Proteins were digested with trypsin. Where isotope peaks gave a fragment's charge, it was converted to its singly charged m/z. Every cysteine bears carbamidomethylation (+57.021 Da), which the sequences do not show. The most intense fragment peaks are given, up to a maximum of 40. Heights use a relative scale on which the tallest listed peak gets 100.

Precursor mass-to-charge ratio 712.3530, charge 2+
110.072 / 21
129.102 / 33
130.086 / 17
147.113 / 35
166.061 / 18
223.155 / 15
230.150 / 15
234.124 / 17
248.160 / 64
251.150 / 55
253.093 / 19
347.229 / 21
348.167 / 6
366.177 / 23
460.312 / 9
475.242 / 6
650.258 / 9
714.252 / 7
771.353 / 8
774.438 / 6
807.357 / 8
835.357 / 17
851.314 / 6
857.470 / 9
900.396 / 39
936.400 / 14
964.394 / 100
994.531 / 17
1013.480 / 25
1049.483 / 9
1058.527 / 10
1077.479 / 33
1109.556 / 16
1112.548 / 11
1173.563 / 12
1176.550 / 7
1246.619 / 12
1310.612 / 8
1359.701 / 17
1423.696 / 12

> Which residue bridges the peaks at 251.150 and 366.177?
Observed 115.027, residue mass 115.027, matched to aspartate (D).

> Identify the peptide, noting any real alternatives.
LHDHM[Oxidation]NAEIVTK - confident

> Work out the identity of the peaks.
147.11: y1 | 248.16: y2 | 347.23: y3 | 460.31: y4 | 774.44: y7 | 1058.53: y9 | 1173.56: y10 | 1310.61: y11 | 251.15: b2 | 366.18: b3 | 835.36: b7 | 964.39: b8 | 1077.48: b9 | 1176.55: b10 | 129.10: y1-H2O | 130.09: y1-NH3 | 230.15: y2-H2O | 857.47: y8-CH4SO | 994.53: y9-CH4SO | 1109.56: y10-CH4SO | 1246.62: y11-CH4SO | 348.17: b3-H2O | 771.35: b7-CH4SO | 900.40: b8-CH4SO | 1013.48: b9-CH4SO | 1112.55: b10-CH4SO | 223.16: a2 | 807.36: a7 | 936.40: a8 | 1049.48: a9 | 1423.70: parent | 253.09: HD internal | 110.07: immonium H

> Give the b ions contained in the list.
b2, b3, b7, b8, b9 and b10.

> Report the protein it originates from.
U5 small nuclear ribonucleoprotein 200 kDa helicase (LOC118278594, A0A9R0F426, Spodoptera frugiperda), residues 1737 to 1748 (other genes whose proteins hold it: 2).

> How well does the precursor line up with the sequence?
Theory gives m/z 712.3536; the error is then -0.8 ppm.

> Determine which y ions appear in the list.
y1, y2, y3, y4, y7, y9, y10 and y11.